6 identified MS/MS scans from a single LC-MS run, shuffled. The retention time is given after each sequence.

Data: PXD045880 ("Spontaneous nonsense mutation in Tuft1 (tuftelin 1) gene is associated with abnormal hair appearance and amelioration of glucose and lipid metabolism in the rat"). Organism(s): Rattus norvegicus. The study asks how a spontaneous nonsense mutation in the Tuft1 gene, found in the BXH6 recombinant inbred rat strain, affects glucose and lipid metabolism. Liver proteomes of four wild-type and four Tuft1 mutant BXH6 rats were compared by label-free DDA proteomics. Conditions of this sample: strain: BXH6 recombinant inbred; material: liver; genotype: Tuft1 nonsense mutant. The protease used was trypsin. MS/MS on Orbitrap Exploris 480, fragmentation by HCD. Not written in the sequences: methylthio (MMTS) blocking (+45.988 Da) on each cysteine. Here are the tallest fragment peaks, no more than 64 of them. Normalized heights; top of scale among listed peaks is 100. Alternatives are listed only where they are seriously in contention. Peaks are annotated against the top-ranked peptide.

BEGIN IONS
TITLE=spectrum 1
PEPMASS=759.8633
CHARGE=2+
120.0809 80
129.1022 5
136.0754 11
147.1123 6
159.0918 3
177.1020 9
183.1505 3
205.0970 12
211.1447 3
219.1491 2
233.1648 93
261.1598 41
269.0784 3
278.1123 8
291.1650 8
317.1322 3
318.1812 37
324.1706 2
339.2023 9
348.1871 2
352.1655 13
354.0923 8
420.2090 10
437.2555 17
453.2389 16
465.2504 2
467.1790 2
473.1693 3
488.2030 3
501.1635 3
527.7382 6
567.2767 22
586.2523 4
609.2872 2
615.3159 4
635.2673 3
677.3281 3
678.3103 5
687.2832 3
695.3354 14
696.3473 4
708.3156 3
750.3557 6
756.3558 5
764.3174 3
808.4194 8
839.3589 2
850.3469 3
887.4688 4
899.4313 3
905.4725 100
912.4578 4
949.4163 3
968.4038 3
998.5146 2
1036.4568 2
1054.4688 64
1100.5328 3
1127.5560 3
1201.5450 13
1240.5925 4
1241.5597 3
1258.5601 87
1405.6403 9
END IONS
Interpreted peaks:
- 120.0809: imm F
- 129.1022: y1-H2O
- 147.1123: y1
- 177.1020: FG-CO internal
- 183.1505: PL-CO internal
- 205.0970: FG internal
- 211.1447: PL internal
- 233.1648: a2
- 261.1598: b2
- 291.1650: y3
- 318.1812: b3
- 339.2023: PLQ internal
- 352.1655: FGF internal
- 354.0923: GFC internal
- 420.2090: y4
- 437.2555: a4
- 453.2389: y8^2
- 465.2504: b4
- 488.2030: CPLQ internal
- 501.1635: FGFC internal
- 527.7382: y9^2
- 567.2767: y5
- 615.3159: PLQFE internal
- 677.3281: y6-H2O
- 678.3103: y6-NH3
- 695.3354: y6
- 808.4194: y7
- 887.4688: y8-H2O
- 905.4725: y8
- 1036.4568: y9-H2O
- 1054.4688: y9
- 1201.5450: y10
- 1258.5601: y11
Best candidate: LFGFCPLQFEGSK - 0.99
Recorded at 119.6 min

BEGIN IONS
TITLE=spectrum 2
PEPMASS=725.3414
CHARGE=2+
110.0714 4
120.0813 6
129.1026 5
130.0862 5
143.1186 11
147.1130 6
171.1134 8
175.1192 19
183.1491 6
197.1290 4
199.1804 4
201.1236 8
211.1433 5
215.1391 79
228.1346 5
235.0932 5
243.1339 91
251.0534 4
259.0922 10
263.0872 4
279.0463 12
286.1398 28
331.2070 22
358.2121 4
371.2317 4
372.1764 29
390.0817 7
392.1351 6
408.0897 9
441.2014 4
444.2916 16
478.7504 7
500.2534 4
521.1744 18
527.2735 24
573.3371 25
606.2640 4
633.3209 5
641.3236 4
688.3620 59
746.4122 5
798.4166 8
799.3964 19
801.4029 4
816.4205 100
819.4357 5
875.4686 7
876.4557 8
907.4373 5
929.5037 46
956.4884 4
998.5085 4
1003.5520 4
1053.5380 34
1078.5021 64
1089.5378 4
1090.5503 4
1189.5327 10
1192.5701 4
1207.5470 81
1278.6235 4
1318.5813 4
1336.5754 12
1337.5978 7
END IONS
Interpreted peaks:
- 143.1186: LG-CO internal
- 171.1134: LG internal
- 175.1192: y1
- 215.1391: a2
- 235.0932: CI-CO internal
- 243.1339: b2
- 251.0534: EC-CO internal
- 259.0922: EE internal
- 263.0872: CI internal
- 279.0463: EC internal
- 331.2070: y3
- 372.1764: b3
- 390.0817: EEC-H2O internal
- 408.0897: EEC internal
- 444.2916: y4
- 521.1744: b4
- 573.3371: y5
- 688.3620: y6
- 798.4166: y7-H2O
- 799.3964: y7-NH3
- 816.4205: y7
- 929.5037: y8
- 1078.5021: y9
- 1189.5327: y10-H2O
- 1207.5470: y10
- 1318.5813: y11-H2O
- 1336.5754: y11
Best candidate: LEECIQDELGVR - 0.99
Recorded at 79.8 min

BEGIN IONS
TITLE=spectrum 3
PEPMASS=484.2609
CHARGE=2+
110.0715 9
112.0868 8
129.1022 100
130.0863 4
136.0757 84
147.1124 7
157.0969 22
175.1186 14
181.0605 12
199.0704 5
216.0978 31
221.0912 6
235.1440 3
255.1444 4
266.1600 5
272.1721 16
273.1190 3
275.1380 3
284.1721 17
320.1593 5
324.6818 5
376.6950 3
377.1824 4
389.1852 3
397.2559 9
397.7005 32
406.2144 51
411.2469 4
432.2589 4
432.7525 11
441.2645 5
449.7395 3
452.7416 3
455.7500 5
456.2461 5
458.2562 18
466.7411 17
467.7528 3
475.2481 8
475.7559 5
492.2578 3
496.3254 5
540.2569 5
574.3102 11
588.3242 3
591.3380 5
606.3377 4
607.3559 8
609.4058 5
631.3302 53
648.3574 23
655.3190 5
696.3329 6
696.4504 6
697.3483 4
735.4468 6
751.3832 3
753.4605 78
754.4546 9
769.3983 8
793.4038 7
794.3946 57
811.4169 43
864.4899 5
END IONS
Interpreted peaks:
- 112.0868: imm R-NH3
- 129.1022: a2
- 136.0757: imm Y
- 157.0969: b2
- 175.1186: y1
- 221.0912: YG internal
- 255.1444: y2-NH3
- 272.1721: y2
- 320.1593: b3
- 324.6818: y5^2
- 377.1824: b4
- 397.7005: y6-NH3^2
- 406.2144: y6^2
- 411.2469: y3-NH3
- 455.7500: y7^2
- 475.2481: prec-H2O^2
- 540.2569: YGYR internal
- 574.3102: y4-NH3
- 591.3380: y4
- 631.3302: y5-NH3
- 648.3574: y5
- 793.4038: b7
- 794.3946: y6-NH3
- 811.4169: y6
Best candidate: GVYGYRPR - 0.99
Recorded at 24.7 min

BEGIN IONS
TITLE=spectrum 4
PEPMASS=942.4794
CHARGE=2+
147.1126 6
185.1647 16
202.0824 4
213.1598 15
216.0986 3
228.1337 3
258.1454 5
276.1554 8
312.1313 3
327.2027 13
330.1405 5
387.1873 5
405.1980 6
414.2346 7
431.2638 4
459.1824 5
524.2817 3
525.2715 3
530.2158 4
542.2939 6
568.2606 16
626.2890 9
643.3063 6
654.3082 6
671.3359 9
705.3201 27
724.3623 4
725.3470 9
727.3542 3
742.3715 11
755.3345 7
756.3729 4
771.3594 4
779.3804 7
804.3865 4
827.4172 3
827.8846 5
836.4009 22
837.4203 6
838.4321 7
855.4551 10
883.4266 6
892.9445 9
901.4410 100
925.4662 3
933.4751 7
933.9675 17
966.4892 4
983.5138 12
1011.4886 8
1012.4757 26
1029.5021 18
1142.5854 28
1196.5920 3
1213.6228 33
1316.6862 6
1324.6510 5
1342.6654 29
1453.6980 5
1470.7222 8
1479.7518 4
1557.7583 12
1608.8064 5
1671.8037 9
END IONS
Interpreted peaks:
- 147.1126: y1
- 185.1647: a2
- 202.0824: NS internal
- 213.1598: b2
- 216.0986: SQ internal
- 228.1337: LN internal
- 258.1454: y2-H2O
- 276.1554: y2
- 312.1313: NSQ-H2O internal
- 327.2027: b3
- 330.1405: NSQ internal
- 387.1873: y3-H2O
- 405.1980: y3
- 414.2346: b4
- 459.1824: NSQE internal
- 524.2817: b5-H2O
- 525.2715: b5-NH3
- 542.2939: b5
- 568.2606: y4
- 626.2890: PVHYE internal
- 654.3082: b6-NH3
- 671.3359: b6
- 705.3201: y5
- 724.3623: b7-H2O
- 725.3470: b7-NH3
- 727.3542: y12-NH3^2
- 742.3715: b7
- 755.3345: PVHYEE internal
- 779.3804: y13^2
- 804.3865: y6
- 827.8846: y14-NH3^2
- 836.4009: y14^2
- 838.4321: b8-NH3
- 855.4551: b8
- 883.4266: y7-H2O
- 892.9445: y15^2
- 901.4410: y7
- 933.4751: prec-H2O^2
- 933.9675: prec-NH3^2
- 966.4892: b9-NH3
- 983.5138: b9
- 1011.4886: y8-H2O
- 1012.4757: y8-NH3
- 1029.5021: y8
- 1142.5854: y9
- 1196.5920: y10-NH3
- 1213.6228: y10
- 1316.6862: b12
- 1324.6510: y11-H2O
- 1342.6654: y11
- 1453.6980: y12-NH3
- 1470.7222: y12
- 1479.7518: b13
- 1557.7583: y13
- 1608.8064: b14
- 1671.8037: y14
Best candidate: VLNSQEALQPVHYEEK - 0.99
Recorded at 49.4 min

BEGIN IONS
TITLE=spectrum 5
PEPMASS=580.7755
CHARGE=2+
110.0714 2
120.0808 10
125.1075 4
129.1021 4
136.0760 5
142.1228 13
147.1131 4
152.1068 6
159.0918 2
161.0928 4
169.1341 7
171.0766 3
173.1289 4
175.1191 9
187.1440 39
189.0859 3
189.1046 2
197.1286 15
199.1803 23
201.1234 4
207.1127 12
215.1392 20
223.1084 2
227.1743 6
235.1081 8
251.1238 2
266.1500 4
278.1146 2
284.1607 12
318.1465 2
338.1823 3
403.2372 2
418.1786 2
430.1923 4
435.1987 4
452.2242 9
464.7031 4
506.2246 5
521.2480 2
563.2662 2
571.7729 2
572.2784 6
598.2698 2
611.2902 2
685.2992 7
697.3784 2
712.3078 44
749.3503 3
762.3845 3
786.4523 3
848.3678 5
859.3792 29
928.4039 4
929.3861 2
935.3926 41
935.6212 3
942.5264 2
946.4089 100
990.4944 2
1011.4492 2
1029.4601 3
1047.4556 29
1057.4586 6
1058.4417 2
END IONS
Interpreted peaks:
- 120.0808: imm F
- 136.0760: imm Y
- 161.0928: TS-CO internal
- 171.0766: TS-H2O internal
- 175.1191: y1
- 187.1440: a2
- 189.0859: TS internal
- 197.1286: b2-H2O
- 207.1127: SF-CO internal
- 215.1392: b2
- 235.1081: SF internal
- 278.1146: NY internal
- 284.1607: b3-H2O
- 338.1823: y2
- 430.1923: y6^2
- 435.1987: y3-NH3
- 452.2242: y3
- 464.7031: y7-H2O^2
- 571.7729: prec-H2O^2
- 712.3078: y5
- 859.3792: y6
- 928.4039: y7-H2O
- 929.3861: y7-NH3
- 946.4089: y7
- 1047.4556: y8
Best candidate: LTSFMENYR - 0.99
Recorded at 57.0 min

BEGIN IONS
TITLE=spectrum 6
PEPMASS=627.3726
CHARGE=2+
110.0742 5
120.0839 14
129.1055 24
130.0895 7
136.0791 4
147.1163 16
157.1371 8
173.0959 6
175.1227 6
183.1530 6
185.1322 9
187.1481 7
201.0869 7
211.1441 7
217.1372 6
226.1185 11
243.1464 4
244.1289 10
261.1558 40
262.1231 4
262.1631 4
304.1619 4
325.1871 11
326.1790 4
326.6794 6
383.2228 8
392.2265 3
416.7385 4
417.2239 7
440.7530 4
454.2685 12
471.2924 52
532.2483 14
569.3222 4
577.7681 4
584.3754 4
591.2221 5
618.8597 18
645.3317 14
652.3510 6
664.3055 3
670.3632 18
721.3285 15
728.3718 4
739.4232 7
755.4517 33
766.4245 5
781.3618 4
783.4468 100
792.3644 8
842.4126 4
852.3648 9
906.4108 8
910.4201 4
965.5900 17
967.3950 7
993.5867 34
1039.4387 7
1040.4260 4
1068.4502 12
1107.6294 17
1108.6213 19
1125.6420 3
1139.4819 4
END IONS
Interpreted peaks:
- 211.1441: LP internal
- 243.1464: y2-H2O
- 244.1289: y2-NH3
- 261.1558: y2
- 325.1871: PLN internal
- 326.6794: b6-H2O^2
- 383.2228: b7-H2O^2
- 392.2265: b7^2
- 440.7530: b8^2
- 454.2685: y4-NH3
- 471.2924: y4
- 584.3754: y5
- 618.8597: prec-NH3^2
- 652.3510: b6-H2O
- 670.3632: b6
- 755.4517: a7
- 766.4245: b7-NH3
- 783.4468: b7
- 965.5900: a9
- 993.5867: b9
- 1107.6294: b10
Best candidate: RQGNLTLPLNK - 0.99
Likely interfering peptide: EAFNM(ox)IDQNR/2 at m/z 627.28, with b2 201.0869, y3 417.2239, y4 532.2483, y5 645.3317, y6 792.3644, y7 906.4108
Recorded at 40.8 min